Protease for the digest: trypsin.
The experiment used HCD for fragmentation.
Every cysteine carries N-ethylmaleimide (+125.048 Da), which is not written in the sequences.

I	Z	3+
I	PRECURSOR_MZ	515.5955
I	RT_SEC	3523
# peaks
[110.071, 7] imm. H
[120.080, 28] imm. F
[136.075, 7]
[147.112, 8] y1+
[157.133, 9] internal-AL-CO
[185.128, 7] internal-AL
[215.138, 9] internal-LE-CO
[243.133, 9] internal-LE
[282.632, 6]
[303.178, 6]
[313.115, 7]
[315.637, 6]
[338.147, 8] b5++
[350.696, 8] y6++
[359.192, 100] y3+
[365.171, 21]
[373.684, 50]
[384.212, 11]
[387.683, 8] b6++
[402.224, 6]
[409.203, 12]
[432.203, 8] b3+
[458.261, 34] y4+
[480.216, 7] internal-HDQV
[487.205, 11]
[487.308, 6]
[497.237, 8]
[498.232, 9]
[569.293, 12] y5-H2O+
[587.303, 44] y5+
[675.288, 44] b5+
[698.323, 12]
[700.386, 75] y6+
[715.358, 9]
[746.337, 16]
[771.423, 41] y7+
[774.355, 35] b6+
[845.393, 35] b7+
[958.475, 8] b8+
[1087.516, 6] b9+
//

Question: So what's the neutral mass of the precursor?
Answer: Evaluating 3 × (m/z − 1.00728) gives 1543.765 Da.

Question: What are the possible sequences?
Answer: FFHDQVALEVPDK
Estimated probability: 99%

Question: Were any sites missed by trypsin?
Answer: Zero missed sites.